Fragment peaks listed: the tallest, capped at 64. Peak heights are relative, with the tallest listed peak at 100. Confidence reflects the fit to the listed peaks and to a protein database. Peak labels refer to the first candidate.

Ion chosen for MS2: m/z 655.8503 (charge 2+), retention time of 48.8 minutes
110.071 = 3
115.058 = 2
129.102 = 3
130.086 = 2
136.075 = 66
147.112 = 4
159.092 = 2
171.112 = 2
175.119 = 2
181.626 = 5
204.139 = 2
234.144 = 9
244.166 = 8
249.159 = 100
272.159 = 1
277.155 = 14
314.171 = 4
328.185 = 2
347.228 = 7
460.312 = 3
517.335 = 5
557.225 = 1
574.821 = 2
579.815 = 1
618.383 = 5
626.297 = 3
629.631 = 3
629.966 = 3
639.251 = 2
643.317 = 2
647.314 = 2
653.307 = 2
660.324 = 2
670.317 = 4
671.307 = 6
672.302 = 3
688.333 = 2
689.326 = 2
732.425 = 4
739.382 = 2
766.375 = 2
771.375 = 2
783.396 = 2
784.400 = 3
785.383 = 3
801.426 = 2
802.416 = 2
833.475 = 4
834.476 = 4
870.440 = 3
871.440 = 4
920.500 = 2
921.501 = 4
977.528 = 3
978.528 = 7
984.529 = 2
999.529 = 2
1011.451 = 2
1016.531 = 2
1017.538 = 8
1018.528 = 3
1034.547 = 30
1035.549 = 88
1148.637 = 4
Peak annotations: 249.159 -> a2, 136.075 -> Imm-Y, 1034.547 -> y11, 277.155 -> b2, 234.144 -> y2, 347.228 -> y3, 517.335 -> y5, 618.383 -> y6, 732.425 -> y7, 147.112 -> y1, 834.476 -> y8 M+1, 833.475 -> y8, 977.528 -> y10, 129.102 -> y1-18, 460.312 -> y4, 1016.531 -> y11-18, 920.500 -> y9, 130.086 -> y1-17, 171.112 -> IG internal, 272.159 -> TGI internal
Call: YIGGSTNTGILSK (very high, 99%)
PTMs: none
Chemical formula: C57H95N15O20
Theoretical neutral mass: 1309.6878 Da
Precursor error: -1.3 ppm
Explained intensity: 56%
Backbone bonds with an ion: 11 of 12
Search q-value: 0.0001
Precursor neutral mass: 1309.686 Da
Stretches of unproven order: Y1-I2

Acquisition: This sample is of Arabidopsis thaliana origin. Sample conditions: genotype: DCS3 overexpression (HA tag); treatment: immunoprecipitation bait DCS3 (HA tag). Digested with trypsin. Measured on Orbitrap Fusion (HCD).